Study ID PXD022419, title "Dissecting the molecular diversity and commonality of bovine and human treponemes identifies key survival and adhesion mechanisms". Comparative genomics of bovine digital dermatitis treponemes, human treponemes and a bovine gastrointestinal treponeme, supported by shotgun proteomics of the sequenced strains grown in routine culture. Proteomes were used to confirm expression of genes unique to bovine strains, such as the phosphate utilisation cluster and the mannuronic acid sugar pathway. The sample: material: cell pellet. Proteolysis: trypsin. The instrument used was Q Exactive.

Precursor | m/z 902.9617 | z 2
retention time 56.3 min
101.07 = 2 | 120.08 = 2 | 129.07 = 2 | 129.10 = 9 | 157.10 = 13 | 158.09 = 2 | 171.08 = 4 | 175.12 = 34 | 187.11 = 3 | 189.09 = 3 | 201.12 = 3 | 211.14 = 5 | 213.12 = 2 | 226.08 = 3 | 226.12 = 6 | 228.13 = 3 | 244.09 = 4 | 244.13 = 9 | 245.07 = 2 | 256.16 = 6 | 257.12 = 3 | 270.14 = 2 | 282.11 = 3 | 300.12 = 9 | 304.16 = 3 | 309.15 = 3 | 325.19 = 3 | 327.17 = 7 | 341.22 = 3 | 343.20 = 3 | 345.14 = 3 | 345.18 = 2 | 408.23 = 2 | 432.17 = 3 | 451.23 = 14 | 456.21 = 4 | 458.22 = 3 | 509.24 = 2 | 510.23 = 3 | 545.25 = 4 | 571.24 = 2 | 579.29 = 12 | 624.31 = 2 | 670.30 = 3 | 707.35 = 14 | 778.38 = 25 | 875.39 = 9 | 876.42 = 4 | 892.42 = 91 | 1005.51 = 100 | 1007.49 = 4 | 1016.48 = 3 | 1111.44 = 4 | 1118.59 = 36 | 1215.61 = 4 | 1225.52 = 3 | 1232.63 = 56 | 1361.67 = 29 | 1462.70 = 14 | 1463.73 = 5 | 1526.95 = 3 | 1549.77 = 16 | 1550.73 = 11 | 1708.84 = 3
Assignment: VGVSTENLINAQQFER (prob. 99%)
Theoretical neutral mass: 1803.9115 Da
Cleavages seen: 14 of 15
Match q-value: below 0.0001
Protein: Flagellar Assembly Protein A N-terminal region domain-containing protein (HMPREF9195_01537, A0AA87NLS8)
Location: 42-57
Neutral mass: 1803.909 Da
Order not fixed by the main ion series: V1-G2
Annotation:
101.07 = 2 "Imm-Q" | 120.08 = 2 "Imm-F" | 129.07 = 2 "?" | 129.10 = 9 "a2" | 157.10 = 13 "b2" | 158.09 = 2 "y1-NH3" | 171.08 = 4 "int ST-H2O" | 175.12 = 34 "y1" | 187.11 = 3 "int VS" | 189.09 = 3 "int ST" | 201.12 = 3 "?" | 211.14 = 5 "?" | 213.12 = 2 "?" | 226.08 = 3 "int EN-H2O" | 226.12 = 6 "int GVS-H2O" | 228.13 = 3 "int NL" | 244.09 = 4 "int EN" | 244.13 = 9 "int GVS" | 245.07 = 2 "?" | 256.16 = 6 "b3" | 257.12 = 3 "int QQ" | 270.14 = 2 "?" | 282.11 = 3 "?" | 300.12 = 9 "?" | 304.16 = 3 "y2" | 309.15 = 3 "?" | 325.19 = 3 "b4-H2O" | 327.17 = 7 "?" | 341.22 = 3 "int NLI" | 343.20 = 3 "b4" | 345.14 = 3 "int TEN" | 345.18 = 2 "int GVST" | 408.23 = 2 "?" | 432.17 = 3 "int STEN" | 451.23 = 14 "y3" | 456.21 = 4 "?" | 458.22 = 3 "int TENL" | 509.24 = 2 "?" | 510.23 = 3 "?" | 545.25 = 4 "?" | 571.24 = 2 "?" | 579.29 = 12 "y4" | 624.31 = 2 "?" | 670.30 = 3 "b7-NH3" | 707.35 = 14 "y5" | 778.38 = 25 "y6" | 875.39 = 9 "y7-NH3" | 876.42 = 4 "?" | 892.42 = 91 "y7" | 1005.51 = 100 "y8" | 1007.49 = 4 "?" | 1016.48 = 3 "?" | 1111.44 = 4 "?" | 1118.59 = 36 "y9" | 1215.61 = 4 "y10-NH3" | 1225.52 = 3 "?" | 1232.63 = 56 "y10" | 1361.67 = 29 "y11" | 1462.70 = 14 "?" | 1463.73 = 5 "?" | 1526.95 = 3 "?" | 1549.77 = 16 "y13" | 1550.73 = 11 "?" | 1708.84 = 3 "?"